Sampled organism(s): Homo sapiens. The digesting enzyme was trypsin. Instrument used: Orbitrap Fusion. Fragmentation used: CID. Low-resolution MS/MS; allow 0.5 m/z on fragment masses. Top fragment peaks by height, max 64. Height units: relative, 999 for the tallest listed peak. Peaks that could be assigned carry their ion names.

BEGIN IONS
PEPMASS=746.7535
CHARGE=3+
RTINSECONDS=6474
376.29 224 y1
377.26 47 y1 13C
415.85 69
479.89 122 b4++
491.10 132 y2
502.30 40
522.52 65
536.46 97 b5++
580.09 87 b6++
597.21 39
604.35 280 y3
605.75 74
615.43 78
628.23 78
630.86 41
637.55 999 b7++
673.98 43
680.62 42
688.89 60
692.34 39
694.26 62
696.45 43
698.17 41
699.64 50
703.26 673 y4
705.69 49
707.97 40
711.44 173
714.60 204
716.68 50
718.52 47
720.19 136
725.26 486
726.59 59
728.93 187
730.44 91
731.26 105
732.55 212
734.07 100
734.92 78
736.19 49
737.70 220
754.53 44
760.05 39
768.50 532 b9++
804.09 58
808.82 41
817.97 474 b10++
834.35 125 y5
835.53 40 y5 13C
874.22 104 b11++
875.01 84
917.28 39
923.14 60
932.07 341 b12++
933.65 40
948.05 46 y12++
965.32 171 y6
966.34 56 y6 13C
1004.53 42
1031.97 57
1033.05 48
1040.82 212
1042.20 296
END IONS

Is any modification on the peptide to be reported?
Reportable modification: yes; a TMT 6/10/11-plex tag on the N-terminus, a TMT 6/10/11-plex tag on K2 and a TMT 6/10/11-plex tag on K13.

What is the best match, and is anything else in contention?
[TMT6plex]-NK[TMT6plex]EQLSDMMVLDK[TMT6plex]
ID confidence: 0.99

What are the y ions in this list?
y1, y2, y3, y4, y5, y6 and y12.

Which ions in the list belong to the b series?
b4, b5, b6, b7, b9, b10, b11 and b12.